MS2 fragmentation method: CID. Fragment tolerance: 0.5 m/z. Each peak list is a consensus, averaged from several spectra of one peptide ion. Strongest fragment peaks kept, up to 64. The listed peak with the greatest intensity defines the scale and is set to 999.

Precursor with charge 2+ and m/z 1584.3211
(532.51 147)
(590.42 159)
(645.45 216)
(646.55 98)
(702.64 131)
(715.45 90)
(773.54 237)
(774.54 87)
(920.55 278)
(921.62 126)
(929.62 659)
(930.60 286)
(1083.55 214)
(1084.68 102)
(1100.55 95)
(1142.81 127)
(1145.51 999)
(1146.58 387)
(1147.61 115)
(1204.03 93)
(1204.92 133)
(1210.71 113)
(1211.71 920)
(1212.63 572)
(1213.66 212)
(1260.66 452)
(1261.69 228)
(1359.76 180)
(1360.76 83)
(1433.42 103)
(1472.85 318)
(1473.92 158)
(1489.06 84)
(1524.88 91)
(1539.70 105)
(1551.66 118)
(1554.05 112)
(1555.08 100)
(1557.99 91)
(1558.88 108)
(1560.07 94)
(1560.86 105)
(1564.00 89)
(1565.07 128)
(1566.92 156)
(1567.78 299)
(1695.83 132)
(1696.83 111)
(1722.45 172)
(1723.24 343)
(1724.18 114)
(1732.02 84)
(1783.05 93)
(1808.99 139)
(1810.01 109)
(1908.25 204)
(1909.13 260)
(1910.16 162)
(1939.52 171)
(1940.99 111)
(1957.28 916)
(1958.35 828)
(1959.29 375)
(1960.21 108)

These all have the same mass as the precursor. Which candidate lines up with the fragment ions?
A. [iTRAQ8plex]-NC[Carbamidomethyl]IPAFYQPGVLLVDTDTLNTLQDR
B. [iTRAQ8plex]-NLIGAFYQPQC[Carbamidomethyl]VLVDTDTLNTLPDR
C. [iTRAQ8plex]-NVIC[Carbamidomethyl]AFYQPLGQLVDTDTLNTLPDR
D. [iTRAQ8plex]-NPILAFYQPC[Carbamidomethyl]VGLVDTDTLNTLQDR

[iTRAQ8plex]-NLIGAFYQPQC[Carbamidomethyl]VLVDTDTLNTLPDR, candidate B.

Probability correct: 99%
Peaks accounted for: 532.51 b(2); 645.45 b(3); 646.55 b(3) M+1; 702.64 b(4); 715.45 y(6); 773.54 b(5); 774.54 b(5) M+1; 920.55 b(6); 921.62 b(6) M+1; 929.62 y(8); 930.60 y(8) M+1; 1083.55 b(7); 1084.68 b(7) M+1; 1145.51 y(10); 1146.58 y(10) M+1; 1211.71 b(8); 1212.63 b(8) M+1; 1260.66 y(11); 1261.69 y(11) M+1; 1359.76 y(12); 1360.76 y(12) M+1; 1472.85 y(13); 1473.92 y(13) M+1; 1695.83 b(12); 1696.83 b(12) M+1; 1732.02 y(15); 1808.99 b(13); 1810.01 b(13) M+1